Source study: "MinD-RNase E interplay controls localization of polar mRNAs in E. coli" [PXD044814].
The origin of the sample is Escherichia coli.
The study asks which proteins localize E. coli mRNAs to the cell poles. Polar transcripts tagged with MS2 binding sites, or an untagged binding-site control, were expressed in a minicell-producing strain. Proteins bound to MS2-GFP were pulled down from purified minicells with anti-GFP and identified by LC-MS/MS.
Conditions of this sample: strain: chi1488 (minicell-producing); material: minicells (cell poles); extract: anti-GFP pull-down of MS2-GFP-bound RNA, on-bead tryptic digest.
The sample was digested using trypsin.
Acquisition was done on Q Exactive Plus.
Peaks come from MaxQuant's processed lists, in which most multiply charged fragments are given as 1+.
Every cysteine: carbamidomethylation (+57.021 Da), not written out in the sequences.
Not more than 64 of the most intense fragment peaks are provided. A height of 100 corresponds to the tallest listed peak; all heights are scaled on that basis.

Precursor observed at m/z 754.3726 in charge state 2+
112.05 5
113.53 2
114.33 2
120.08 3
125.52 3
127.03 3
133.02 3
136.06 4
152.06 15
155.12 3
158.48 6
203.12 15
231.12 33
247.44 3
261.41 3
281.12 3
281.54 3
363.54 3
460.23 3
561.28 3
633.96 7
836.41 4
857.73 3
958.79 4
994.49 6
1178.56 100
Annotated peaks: 460.23 [y4]; 561.28 [y5 +T]; 836.41 [y7 +QF]; 994.49 [y9 +AS]; 1178.56 [y11 +PS]; 231.12 [b2 +VM]; 203.12 [a2]; 120.08 [immonium F]
Rank 1: VMVPSASQFTPMGR
Chance of being right: 90%
Modified residues: none | Calculated monoisotopic mass: 1506.7323 Da | Precursor mass error: -1.1 ppm | Bond coverage: 6 of 13 | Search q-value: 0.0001 | Order not fixed by the main ion series: V1-M2, P4-S5, A6-S7, Q8-F9, P11-R14